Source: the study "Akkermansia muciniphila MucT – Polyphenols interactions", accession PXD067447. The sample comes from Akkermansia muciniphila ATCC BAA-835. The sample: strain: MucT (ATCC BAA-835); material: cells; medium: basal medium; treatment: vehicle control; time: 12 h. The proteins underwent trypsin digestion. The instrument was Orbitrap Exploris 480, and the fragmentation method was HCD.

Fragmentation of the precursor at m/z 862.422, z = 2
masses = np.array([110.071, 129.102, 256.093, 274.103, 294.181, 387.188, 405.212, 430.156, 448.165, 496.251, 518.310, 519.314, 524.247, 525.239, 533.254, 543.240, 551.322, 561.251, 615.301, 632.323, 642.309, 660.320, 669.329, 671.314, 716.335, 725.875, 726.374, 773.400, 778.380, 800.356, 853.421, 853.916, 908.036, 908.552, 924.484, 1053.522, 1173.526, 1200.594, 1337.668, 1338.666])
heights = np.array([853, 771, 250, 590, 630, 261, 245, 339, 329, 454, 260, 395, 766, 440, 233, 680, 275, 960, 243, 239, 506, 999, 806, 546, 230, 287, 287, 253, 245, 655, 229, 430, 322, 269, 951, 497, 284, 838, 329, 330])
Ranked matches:
1) ASDIHFEPFEKEFK - near certain
Formula: C81H114N18O24 | Theoretical neutral mass: 1722.8253 Da | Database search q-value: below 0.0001 | Measured neutral mass: 1722.829 Da | Residues whose order the peaks leave open: A1-D3, P8-E10, K11-E12, F13-K14
Annotation: 110.071 imm. H, 129.102 y1-H2O, 256.093 b3-H2O, 274.103 b3, 294.181 y2, 387.188 b4, 405.212 y3-H2O, 496.251 a5, 524.247 b5, 551.322 y4, 642.309 b11-H2O^2+, 660.320 y10-H2O^2+, 669.329 y10^2+, 671.314 b6, 725.875 y11^2+, 726.374 y11^2+ iso1, 778.380 internal PFEKEF, 800.356 b7, 853.421 parent-H2O^2+, 853.916 parent-NH3^2+, 924.484 y7, 1053.522 y8, 1173.526 b10, 1200.594 y9